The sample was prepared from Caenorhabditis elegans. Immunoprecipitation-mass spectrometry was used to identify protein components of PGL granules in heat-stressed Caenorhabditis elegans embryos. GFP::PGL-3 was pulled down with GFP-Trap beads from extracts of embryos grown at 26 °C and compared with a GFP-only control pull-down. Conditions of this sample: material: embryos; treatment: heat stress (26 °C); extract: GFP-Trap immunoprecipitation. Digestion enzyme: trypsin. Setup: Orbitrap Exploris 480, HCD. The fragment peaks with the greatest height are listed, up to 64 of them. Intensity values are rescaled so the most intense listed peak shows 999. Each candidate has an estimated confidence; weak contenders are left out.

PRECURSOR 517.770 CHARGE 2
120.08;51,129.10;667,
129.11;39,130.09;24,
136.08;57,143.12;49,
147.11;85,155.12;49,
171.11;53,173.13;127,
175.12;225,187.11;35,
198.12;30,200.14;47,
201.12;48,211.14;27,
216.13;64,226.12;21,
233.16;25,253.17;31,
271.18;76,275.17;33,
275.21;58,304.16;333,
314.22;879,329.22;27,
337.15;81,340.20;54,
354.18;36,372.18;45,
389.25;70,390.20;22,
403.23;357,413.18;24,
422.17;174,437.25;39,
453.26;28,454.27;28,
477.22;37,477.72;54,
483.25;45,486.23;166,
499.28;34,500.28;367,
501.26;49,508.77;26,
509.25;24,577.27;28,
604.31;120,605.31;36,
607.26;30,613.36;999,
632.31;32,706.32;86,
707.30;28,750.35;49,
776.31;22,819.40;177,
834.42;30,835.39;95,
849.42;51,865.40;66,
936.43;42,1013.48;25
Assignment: KAAC[Trioxidation]PIVER
Match probability: 0.90
Mods: trioxidation on C4
Calculated mass: 1033.5226 Da
Matched intensity: 36%
Bonds covered: 6 of 8
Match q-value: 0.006
Protein: Small ribosomal subunit protein uS7 (rps-5, P49041)
Residues: 69-77
Measured neutral mass: 1033.525 Da
Ion assignments: 129.11 = Imm-R, 175.12 = y1+, 200.14 = b2+, 253.17 = b3-H2O+, 271.18 = b3+, 304.16 = y2+, 403.23 = y3+, 422.17 = b4+, 499.28 = y4-NH3+, 604.31 = a6+, 613.36 = y5+, 632.31 = b6+